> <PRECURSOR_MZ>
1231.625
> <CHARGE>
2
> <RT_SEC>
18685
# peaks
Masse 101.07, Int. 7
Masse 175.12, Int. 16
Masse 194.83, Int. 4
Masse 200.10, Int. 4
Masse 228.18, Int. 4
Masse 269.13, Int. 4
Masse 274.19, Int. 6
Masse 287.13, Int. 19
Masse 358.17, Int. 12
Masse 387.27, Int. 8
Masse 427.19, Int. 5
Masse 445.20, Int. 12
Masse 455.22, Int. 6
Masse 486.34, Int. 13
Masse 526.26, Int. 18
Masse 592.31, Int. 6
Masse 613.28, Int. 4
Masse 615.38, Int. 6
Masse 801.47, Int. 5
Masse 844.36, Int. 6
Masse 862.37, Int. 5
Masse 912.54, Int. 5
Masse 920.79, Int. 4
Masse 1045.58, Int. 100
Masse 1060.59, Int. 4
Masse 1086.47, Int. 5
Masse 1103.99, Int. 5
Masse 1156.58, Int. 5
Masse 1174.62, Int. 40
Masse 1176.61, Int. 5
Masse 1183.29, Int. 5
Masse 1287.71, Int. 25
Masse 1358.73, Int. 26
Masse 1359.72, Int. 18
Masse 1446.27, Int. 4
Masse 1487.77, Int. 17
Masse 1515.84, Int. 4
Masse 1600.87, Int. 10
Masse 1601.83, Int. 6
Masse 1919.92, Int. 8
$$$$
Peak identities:
101.07  imm(Q)
175.12  y1
200.10  internal-AQ
269.13  b3-H2O
274.19  y2
287.13  b3
358.17  b4
387.27  y3
427.19  b5-H2O
445.20  b5
486.34  y4
526.26  b6-H2O
615.38  y5
801.47  y6
844.36  b9-H2O
862.37  b9
1045.58  y8
1086.47  b11-H2O
1174.62  y9
1287.71  y10
1358.73  y11
1487.77  y12
1600.87  y13
Assignment: SAQASVSC[+57.0215]ALEALEPFWEVLVR
Conf.: 99%
Modified residues: carbamidomethylation on C8; Elemental formula: C110H172N28O34S; Theoretical neutral mass: 2461.2311 Da; Intensity explained: 79%; Protein: Protein deacetylase HDAC6 (HDAC6, Q9UBN7); Neutral mass: 2461.235 Da; Order not shown by the fragments: S1-Q3, V6-A9, P15-F16

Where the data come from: Species sampled: Homo sapiens. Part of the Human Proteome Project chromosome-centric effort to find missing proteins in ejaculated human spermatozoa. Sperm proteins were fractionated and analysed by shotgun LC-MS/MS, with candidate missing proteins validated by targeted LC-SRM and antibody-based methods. Peptides were produced with trypsin as the protease. Precursors were fragmented using HCD.